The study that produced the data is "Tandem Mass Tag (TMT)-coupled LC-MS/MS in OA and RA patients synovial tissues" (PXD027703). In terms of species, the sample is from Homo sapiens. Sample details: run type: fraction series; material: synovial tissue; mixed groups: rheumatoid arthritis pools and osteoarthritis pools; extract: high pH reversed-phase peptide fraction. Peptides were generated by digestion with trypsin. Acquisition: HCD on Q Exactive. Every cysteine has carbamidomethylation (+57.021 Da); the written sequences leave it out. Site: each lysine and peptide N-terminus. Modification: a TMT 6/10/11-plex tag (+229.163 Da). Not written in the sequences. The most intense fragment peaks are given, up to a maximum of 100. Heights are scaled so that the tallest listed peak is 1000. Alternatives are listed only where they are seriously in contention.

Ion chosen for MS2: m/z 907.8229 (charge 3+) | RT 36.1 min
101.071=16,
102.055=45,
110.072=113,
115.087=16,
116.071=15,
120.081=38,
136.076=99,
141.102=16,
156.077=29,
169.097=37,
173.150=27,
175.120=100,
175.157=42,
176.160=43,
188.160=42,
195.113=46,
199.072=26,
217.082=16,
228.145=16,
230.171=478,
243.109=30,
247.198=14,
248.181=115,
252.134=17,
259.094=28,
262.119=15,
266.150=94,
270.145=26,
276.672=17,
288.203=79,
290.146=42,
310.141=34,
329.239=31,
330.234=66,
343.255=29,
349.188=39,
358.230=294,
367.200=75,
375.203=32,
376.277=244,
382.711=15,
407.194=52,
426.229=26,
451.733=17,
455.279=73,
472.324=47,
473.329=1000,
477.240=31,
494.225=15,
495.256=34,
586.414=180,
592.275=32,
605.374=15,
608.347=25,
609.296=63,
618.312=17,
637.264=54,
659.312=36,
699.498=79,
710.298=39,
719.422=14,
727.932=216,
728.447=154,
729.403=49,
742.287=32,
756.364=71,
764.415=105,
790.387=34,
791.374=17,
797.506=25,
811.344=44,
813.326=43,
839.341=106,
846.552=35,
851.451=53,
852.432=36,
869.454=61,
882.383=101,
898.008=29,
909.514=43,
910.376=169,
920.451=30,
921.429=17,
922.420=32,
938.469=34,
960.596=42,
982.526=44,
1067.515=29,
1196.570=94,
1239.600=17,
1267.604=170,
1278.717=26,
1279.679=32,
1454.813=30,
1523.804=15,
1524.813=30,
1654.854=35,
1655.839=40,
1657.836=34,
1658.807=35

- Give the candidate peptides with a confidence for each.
  1. QPPPDSSEEAPPATQNFIIPK 99%

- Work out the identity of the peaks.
  immonium Q 101.071
immonium E 102.055
immonium F 120.081
int AP-CO 141.102
int AP 169.097
int PP 195.113
int SE-H2O 199.072
int SE 217.082
intact tag 230.171
int QN 243.109
int PAT-H2O 252.134
int EE 259.094
int NF 262.119
int APP 266.150
int PAT 270.145
int PPD 310.141
a1 330.234
b1 358.230
int PPAT 367.200
int NFI 375.203
y1 376.277
int PPPD 407.194
b2 455.279
y2 473.329
int PPPDS 494.225
int PPATQ 495.256
y3 586.414
int PPATQN 609.296
int PATQNF 659.312
y4 699.498
y11-NH3++ 719.422
y11++ 727.932
b5 764.415
b6 851.451
b7 938.469
y6 960.596
b8 1067.515
b9 1196.570
a10 1239.600
b10 1267.604

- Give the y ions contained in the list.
  y1, y2, y3, y4, y6 and y11.

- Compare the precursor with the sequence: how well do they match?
  The calculated value is m/z 907.8215, and the resulting error is +1.5 ppm.

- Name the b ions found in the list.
  b1, b2, b5, b6, b7, b8, b9 and b10.